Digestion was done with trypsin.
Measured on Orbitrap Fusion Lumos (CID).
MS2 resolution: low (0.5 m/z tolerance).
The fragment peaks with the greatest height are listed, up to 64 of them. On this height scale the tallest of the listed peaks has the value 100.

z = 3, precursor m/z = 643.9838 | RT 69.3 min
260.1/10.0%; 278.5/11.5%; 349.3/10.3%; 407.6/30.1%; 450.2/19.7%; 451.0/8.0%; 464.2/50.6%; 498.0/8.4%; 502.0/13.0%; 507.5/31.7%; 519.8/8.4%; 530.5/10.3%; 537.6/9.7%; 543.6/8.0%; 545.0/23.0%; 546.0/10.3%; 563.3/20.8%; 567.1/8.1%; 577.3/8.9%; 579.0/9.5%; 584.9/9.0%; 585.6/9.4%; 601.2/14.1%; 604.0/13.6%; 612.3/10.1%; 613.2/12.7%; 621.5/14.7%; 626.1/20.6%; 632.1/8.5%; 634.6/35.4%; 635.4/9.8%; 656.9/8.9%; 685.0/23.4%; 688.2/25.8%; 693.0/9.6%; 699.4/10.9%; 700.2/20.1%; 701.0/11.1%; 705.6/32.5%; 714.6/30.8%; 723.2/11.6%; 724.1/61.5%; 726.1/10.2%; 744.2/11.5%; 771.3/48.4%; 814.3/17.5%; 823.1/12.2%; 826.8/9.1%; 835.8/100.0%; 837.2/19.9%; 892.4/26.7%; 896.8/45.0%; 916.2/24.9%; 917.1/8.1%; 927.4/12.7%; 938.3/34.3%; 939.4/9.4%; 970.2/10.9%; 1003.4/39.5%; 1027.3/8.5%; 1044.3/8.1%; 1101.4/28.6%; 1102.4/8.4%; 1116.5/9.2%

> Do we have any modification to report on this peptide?
Yes: N-ethylmaleimide on C9.

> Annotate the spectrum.
y2 +LK at 260.1, y5 +VLE at 601.2, y6 +S at 688.2, y7 +C(+125.05) at 916.2, y8 +S at 1003.4, y9 +L at 1116.5, y13^2 at 823.1, y14^2 +F at 896.8, b4^2 at 278.5, b5 +E at 685.0, b6^2 +E at 407.6, b7 +L at 927.4, b7^2 at 464.2, b8^2 +S at 507.5, b9^2 +C(+125.05) at 621.5, b11^2 +SV at 714.6, b12^2 +L at 771.3, b13^2 +E at 835.8, b14^2 +L at 892.4, y13-NH3^3 at 543.6, b11-H2O^2 at 705.6, y4 or y8^2 at 502.0, b6 or y13-H2O^2 at 814.3, y7 M+1 at 917.1

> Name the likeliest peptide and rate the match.
HFRDEELSC(+125.05)SVLELK
Posterior probability: 0.99
Runners-up: nothing close

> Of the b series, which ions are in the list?
b4, b5, b6, b7, b8, b9, b11, b12, b13 and b14.

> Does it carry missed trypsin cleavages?
1 (after R3).